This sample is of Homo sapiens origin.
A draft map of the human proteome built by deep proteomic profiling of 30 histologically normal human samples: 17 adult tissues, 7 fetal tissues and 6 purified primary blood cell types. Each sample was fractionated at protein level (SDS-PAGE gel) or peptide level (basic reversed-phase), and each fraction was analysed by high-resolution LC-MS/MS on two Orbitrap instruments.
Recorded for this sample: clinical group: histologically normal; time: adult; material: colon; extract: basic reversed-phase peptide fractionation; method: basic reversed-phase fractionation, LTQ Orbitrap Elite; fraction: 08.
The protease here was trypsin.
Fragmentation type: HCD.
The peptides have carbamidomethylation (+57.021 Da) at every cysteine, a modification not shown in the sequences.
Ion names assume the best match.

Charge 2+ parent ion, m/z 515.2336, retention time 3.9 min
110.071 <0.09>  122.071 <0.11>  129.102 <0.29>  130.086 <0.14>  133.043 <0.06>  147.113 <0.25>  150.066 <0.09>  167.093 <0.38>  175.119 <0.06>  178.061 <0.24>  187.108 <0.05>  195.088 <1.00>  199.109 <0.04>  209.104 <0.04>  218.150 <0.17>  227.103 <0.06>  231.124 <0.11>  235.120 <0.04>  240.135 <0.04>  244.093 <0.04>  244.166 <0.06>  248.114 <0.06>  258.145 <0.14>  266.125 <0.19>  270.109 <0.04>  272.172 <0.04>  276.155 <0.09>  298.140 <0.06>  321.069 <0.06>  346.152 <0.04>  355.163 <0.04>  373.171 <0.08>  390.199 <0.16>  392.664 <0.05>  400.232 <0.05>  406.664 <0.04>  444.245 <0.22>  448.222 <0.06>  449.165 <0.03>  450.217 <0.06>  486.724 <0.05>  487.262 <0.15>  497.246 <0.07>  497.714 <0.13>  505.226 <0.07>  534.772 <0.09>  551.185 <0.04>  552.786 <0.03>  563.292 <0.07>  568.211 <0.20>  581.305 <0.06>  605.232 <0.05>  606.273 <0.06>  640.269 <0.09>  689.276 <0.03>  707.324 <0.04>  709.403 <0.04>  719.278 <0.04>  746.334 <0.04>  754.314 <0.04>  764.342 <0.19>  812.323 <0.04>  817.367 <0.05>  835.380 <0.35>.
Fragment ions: 147.11 (y(1)+ +K), 276.16 (y(2)+ +E), 390.20 (y(3)+ +N), 505.23 (y(4)+ +D), 606.27 (y(5)+ +T), 707.32 (y(6)+ +T), 764.34 (y(7)+ +G), 835.38 (y(8)+ +A), 486.72 (y(9)++ +H), 195.09 (b(2)+ +GH), 266.13 (b(3)+ +A), 640.27 (b(7)+), 754.31 (b(8)+ +N), 129.10 (y(1)-H2O+), 130.09 (y(1)-NH3+), 258.15 (y(2)-H2O+), 373.17 (y(3)-NH3+), 746.33 (y(7)-H2O+), 817.37 (y(8)-H2O+), 248.11 (b(3)-H2O+), 167.09 (a(2)+), 209.10 (internal HA), 244.09 (internal NE), 110.07 (H immonium)
Sequence: GHAGTTDNEK
Reliability: 0.99
Modified residues: none; Calculated monoisotopic mass: 1028.4523 Da; Explained intensity: 57%; Protein: Myosin light chain kinase, smooth muscle (MYLK, Q15746); Residues: 1080-1089; Taxon: Homo sapiens; Precursor neutral mass: 1028.453 Da; Residues whose order the peaks leave open: none